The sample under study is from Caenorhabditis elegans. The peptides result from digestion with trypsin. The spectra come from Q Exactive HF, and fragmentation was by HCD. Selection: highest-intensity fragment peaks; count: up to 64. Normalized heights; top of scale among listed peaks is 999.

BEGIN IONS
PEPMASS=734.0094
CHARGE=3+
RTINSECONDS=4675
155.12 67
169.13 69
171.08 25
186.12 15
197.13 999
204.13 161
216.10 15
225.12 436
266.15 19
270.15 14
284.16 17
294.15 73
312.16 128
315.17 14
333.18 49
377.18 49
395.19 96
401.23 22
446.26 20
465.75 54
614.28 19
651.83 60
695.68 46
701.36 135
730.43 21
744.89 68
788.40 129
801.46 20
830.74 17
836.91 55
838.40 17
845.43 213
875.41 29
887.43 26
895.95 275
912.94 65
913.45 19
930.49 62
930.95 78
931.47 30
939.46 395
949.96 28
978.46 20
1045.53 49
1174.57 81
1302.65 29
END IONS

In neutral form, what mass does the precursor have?
That works out to 2199.006 Da: (m/z − 1.00728) × 3.

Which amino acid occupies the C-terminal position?
K = lysine.

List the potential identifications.
(ac)-S(ph)LSTNSSVKEDEAQRIEGK
Est. probability: 0.95
Next best: none in contention

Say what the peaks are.
186.12 -> y2-H2O | 204.13 -> y2 | 216.10 -> int(TN) | 225.12 -> b2-H3PO4 | 312.16 -> b3-H3PO4 | 315.17 -> y3-H2O | 333.18 -> y3 | 401.23 -> y7²⁺ | 446.26 -> y4 | 465.75 -> y8²⁺ | 614.28 -> b6-H3PO4 | 651.83 -> y11²⁺ | 730.43 -> y6 | 744.89 -> y13²⁺ | 788.40 -> y14²⁺ | 801.46 -> y7 | 836.91 -> y15-NH3²⁺ | 845.43 -> y15²⁺ | 887.43 -> y16-NH3²⁺ | 895.95 -> y16²⁺ | 930.95 -> y17-NH3²⁺ | 939.46 -> y17²⁺ | 949.96 -> b17-H3PO4²⁺ | 978.46 -> b18-H3PO4²⁺ | 1045.53 -> y9 | 1174.57 -> y10 | 1302.65 -> y11

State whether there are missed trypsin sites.
2 found, after K9 and R15.

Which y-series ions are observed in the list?
y2, y3, y4, y6, y7, y8, y9, y10, y11, y13, y14, y15, y16 and y17.

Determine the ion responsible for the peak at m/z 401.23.
Ion: y7²⁺. m/z: 401.23. Corresponds to the last 7 residues (AQRIEGK), charge 2+.